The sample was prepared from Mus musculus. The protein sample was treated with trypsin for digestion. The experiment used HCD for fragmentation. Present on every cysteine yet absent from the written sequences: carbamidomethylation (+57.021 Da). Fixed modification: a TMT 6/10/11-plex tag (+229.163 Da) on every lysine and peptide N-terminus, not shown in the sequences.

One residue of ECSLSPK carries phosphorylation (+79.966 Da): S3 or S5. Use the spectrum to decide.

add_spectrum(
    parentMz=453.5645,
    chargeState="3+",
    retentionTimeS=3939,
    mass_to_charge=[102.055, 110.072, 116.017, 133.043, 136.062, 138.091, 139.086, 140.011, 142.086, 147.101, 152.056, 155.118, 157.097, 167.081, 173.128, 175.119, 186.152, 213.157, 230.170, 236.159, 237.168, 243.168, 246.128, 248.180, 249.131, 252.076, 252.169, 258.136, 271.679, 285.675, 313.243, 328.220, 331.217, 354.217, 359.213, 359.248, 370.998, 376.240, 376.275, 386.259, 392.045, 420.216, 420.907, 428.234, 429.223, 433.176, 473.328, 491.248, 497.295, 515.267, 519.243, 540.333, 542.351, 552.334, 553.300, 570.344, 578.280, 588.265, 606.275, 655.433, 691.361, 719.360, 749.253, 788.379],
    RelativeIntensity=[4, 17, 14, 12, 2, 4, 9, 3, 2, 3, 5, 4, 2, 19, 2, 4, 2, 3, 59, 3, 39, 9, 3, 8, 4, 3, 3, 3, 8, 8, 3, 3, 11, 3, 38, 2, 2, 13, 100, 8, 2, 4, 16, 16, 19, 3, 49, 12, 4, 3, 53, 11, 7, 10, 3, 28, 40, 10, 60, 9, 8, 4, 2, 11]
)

The modification is assigned to S5: ECSLS[Phospho]PK. There is a fit between b3 at 606.275 and b4 at 719.360 and S5, and none between b3 at 606.275 and b4 at 719.360 and S3.

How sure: 99%
Assigned peaks: 102.06 = imm E, 133.04 = imm C(cam), 230.17 = cleaved tag, 237.17 = y2++, 271.68 = y3-H3PO4++, 328.22 = y4-H3PO4++, 331.22 = a1, 359.21 = b1, 359.25 = y1-NH3, 376.28 = y1, 420.91 = prec-H3PO4+++, 473.33 = y2, 491.25 = a2, 519.24 = b2, 542.35 = y3-H3PO4, 578.28 = a3, 588.27 = b3-H2O, 606.28 = b3, 655.43 = y4-H3PO4, 691.36 = a4, 719.36 = b4, 788.38 = b5-H3PO4